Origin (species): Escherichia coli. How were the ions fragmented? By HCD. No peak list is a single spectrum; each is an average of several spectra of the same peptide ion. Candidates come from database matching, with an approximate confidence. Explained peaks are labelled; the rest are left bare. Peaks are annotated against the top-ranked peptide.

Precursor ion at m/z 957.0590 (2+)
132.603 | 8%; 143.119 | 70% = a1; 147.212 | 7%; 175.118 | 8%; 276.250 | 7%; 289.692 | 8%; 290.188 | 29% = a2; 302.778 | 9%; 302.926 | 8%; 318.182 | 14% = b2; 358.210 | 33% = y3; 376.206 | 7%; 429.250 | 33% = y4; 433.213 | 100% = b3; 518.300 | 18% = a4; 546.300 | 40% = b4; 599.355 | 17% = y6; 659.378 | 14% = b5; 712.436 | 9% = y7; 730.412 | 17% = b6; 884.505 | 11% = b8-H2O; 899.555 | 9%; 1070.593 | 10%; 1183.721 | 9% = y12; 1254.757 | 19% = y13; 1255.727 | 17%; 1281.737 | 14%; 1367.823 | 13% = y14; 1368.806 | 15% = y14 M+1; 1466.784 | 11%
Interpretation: (cam)-LFDIIAATISVLGIAPNK (confidence 0.99)
Modifications: carbamidomethylation on the N-terminus
Calculated monoisotopic mass: 1912.1033 Da